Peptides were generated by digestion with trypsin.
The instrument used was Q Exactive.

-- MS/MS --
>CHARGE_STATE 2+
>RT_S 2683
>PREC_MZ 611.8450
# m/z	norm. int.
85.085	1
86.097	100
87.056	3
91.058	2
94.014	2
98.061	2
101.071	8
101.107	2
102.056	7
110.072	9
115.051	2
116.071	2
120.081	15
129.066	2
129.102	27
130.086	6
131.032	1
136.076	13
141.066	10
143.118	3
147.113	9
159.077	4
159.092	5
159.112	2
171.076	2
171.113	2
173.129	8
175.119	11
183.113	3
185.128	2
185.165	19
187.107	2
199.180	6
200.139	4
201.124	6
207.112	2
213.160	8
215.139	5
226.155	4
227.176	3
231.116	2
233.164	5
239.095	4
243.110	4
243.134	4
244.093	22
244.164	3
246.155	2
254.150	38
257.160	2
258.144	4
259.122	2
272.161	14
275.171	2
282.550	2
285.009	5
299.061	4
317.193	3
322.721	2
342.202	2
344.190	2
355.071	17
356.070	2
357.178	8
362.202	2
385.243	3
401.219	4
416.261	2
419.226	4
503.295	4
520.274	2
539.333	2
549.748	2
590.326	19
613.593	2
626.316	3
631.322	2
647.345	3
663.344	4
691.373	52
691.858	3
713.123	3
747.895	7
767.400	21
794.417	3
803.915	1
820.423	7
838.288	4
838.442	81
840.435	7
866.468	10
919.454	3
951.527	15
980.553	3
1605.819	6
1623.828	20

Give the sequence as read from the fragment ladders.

Precursor at m/z 611.8450 and 2+, hence neutral mass 1221.675 Da.

y series, read from the C-terminus, starting from water plus a proton (19.018):
y1 175.119: +156.101 = R
y2 246.155: +71.036 = A
y3 317.193: +71.038 = A
y4 416.261: +99.068 = V
y5 503.295: +87.034 = S
y6 590.326: +87.031 = S
y7 691.373: +101.047 = T
y8 838.442: +147.069 = F
y9 951.527: +113.085 = L/I
Spacing between the final y ion and MH+: 271.16 = a gap, left open

For the b series, read from the N-terminus and start from a proton (1.007):
b2 159.077: +158.070 = maybe A + S, or G + T; order not shown
b3 272.161: +113.084 = L/I
b4 385.243: +113.082 = L/I

That gives [158.070]LLFTSSVAAR; these steps do not settle the rest. L is written for L/I.

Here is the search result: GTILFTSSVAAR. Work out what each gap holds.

158.070: GT, 158.069 by calculation
Calculated mass 1221.672 Da; observed 1221.675 Da.

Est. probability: 99%
Assignments: 86.097 (Imm-L/I); 838.442 (y8); 691.373 (y7); 254.150 (b3-H2O); 590.326 (y6); 951.527 (y9); 120.081 (Imm-F); 272.161 (b3); 175.119 (y1); 141.066 (b2-H2O); 199.180 (internal IL-CO); 215.139 (internal TI); 258.144 (internal SVA); 503.295 (y5); 159.077 (b2); 244.164 (a3); 227.176 (internal IL); 317.193 (y3); 385.243 (b4); 143.118 (internal VA-CO); 416.261 (y4); 246.155 (y2); 171.113 (internal VA); 159.112 (internal SV-CO); 187.107 (internal SV)